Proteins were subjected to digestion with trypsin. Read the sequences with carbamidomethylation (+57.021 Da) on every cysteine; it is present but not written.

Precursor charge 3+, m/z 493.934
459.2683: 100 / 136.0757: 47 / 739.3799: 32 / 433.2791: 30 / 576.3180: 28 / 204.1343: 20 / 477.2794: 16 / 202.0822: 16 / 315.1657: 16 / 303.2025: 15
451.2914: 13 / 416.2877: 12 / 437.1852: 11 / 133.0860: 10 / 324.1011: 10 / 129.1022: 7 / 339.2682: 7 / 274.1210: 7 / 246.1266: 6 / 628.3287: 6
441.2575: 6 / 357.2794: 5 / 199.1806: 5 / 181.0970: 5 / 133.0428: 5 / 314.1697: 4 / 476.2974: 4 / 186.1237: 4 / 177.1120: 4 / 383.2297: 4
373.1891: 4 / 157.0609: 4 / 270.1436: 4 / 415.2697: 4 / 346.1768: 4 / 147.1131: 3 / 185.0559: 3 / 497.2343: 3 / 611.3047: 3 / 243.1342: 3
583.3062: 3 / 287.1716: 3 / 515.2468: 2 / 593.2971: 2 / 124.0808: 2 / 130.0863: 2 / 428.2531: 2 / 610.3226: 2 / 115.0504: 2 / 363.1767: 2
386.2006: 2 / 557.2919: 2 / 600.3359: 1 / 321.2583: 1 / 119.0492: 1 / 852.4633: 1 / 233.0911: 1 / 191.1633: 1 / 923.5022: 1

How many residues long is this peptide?
13 amino acid residues.

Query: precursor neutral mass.
It comes to 1478.780 Da, via (m/z − 1.00728) × 3.

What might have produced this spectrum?
SNLLEALYCLVGK
Estimated probability: 99%

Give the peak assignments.
136.0757  imm(Y)
739.3799  y6
576.3180  y5
204.1343  y2
202.0822  b2
315.1657  b3
303.2025  y3
416.2877  y4
437.1852  LYC internal
324.1011  YC internal
129.1022  y1-H2O
274.1210  CL internal
246.1266  CL-CO internal
628.3287  b6
133.0428  imm(C(cam))
314.1697  LEA internal
186.1237  y2-H2O
373.1891  CLV internal
147.1131  y1
185.0559  b2-NH3
611.3047  b6-NH3
243.1342  LE internal
287.1716  a3
130.0863  y1-NH3
428.2531  b4
610.3226  b6-H2O
557.2919  b5
600.3359  a6
852.4633  y7
923.5022  y8

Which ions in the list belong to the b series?
b2, b3, b4, b5 and b6.

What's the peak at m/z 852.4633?
That peak, m/z 852.4633, is y7: the last 7 residues (LYCLVGK), charge 1+.

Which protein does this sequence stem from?
ATPase AAA (AA973_01780, A0A1A9H824, Helicobacter pylori), residues 36 to 48 (shared; other genes: 12).